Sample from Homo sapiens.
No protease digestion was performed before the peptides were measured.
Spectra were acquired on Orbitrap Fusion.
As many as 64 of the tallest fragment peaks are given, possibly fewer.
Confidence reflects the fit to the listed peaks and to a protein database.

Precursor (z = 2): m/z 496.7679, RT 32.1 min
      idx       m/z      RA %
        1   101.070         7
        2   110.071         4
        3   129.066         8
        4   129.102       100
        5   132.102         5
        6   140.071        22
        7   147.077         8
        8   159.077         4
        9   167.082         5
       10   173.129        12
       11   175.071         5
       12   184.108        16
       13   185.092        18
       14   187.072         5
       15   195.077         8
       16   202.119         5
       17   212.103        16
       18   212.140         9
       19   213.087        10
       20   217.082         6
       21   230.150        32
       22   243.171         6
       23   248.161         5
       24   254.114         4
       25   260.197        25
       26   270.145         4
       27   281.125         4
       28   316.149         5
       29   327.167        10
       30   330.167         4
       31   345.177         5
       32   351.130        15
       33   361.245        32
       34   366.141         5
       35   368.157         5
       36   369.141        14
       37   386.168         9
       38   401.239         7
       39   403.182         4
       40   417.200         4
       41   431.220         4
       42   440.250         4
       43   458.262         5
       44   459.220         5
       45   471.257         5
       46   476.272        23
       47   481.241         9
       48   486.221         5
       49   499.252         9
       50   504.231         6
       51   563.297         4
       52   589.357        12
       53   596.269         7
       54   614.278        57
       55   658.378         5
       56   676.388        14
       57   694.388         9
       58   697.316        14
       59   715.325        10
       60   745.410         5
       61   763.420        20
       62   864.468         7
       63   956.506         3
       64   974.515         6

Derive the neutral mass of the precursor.
Neutral mass: 991.521 Da; formula: (m/z − 1.00728) × 2.

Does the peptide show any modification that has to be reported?
No, nothing to report.

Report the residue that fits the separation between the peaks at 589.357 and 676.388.
It works out to 87.031, which fits serine (S) (residue mass 87.032).

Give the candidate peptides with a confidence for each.
QTSSLDTKL (0.99)

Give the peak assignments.
101.07 a1
132.10 y1
202.12 a2
212.10 b2-H2O
213.09 b2-NH3
243.17 y2-NH3
260.20 y2
316.15 internal SLD
327.17 internal DTK-H2O
330.17 internal LDT
345.18 internal DTK
361.25 y3
386.17 b4-H2O
403.18 internal SSLD
417.20 internal SLDT
431.22 b8^2+
458.26 y4-H2O
476.27 y4
499.25 b5-H2O
589.36 y5
614.28 b6-H2O
658.38 y6-H2O
676.39 y6
715.33 b7-H2O
745.41 y7-H2O
763.42 y7
864.47 y8

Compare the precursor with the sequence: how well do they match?
Computed m/z 496.7666, giving +2.7 ppm error.

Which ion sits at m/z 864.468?
The ion y8 gives the peak at m/z 864.468; it corresponds to the last 8 residues (TSSLDTKL), charge 1+.

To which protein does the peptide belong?
Rhotekin-2 (RTKN2, Q8IZC4), residues 537 to 545.

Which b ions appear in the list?
b8.